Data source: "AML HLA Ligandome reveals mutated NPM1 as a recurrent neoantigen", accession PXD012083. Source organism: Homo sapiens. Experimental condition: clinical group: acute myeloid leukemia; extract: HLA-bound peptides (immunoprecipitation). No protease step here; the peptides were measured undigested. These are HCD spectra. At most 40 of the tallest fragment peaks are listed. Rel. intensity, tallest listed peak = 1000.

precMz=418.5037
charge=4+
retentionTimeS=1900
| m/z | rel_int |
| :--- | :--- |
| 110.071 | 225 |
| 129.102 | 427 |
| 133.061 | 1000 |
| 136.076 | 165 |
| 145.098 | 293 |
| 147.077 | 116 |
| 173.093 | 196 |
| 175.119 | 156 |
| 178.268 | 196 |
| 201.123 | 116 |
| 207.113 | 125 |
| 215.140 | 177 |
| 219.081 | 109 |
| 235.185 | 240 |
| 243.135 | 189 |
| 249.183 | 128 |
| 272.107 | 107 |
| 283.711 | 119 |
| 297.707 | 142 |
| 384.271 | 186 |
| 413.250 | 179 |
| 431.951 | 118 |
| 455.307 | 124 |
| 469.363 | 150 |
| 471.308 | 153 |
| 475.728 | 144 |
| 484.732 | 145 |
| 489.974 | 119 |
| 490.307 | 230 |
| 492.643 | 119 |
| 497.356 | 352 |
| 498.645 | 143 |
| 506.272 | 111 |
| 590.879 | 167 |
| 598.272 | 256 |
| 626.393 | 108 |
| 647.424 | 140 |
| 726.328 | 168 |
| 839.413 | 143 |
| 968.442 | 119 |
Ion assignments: y1 +N at 133.061; b3 +RVK at 384.271; b4 +L at 497.356; b4 2+ at 249.183; b5 2+ +P at 297.707; b8 2+ +SGS at 413.250; b11 2+ +KKV at 590.879; b12 2+ +I at 647.424; b12 3+ at 431.951; b14 3+ +SS at 489.974; a4 at 469.363
Leading candidate: RVKLPSGSKKVISSAN (high)
Molecular formula: C72H131N23O22
Monoisotopic mass: 1669.9839 Da
Precursor error: +1.1 ppm
Matched intensity: 35%
Bond coverage: 8 of 15
Source protein: Large ribosomal subunit protein uL2 (RPL8, P62917)
Location: 147-162
Neutral mass: 1669.986 Da
Stretches of unproven order: R1-K3, S6-S8, K9-V11